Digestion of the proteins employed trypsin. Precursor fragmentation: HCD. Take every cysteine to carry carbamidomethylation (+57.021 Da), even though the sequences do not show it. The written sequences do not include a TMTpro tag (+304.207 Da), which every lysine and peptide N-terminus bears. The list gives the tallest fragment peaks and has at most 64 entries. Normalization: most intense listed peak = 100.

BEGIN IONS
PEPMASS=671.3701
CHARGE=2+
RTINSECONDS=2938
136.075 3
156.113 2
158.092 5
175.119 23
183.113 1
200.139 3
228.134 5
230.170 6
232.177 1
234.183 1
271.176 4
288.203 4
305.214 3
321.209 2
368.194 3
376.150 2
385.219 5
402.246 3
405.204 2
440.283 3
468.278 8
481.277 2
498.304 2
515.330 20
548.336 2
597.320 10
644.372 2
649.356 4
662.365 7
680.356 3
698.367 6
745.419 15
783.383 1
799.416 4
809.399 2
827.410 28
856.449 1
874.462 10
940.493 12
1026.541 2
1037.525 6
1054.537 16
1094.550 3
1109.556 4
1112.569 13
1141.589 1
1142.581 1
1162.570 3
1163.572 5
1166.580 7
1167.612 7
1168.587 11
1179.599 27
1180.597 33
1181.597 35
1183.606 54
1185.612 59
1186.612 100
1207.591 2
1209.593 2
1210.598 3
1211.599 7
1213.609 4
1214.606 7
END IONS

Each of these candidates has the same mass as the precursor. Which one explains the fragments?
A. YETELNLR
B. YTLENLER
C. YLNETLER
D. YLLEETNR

YETELNLR, candidate A. For the b and y ions, the match counts are 14 for A, 4 for B, 4 for C and 4 for D.

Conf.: 99%
Assignments: 136.08: imm(Y) | 158.09: y1-17 | 175.12: y1 | 271.18: y2-17 | 288.20: y2 | 305.21: intact tag | 385.22: y3-17 | 402.25: y3 | 440.28: a1 | 468.28: b1 | 498.30: y4-17 | 515.33: y4 | 597.32: b2 | 644.37: y5 | 662.37: parent-18^2 | 680.36: b3-18 | 698.37: b3 | 745.42: y6 | 799.42: a4 | 809.40: b4-18 | 827.41: b4 | 856.45: y7-18 | 874.46: y7 | 940.49: b5 | 1026.54: a6 | 1054.54: b6 | 1167.61: b7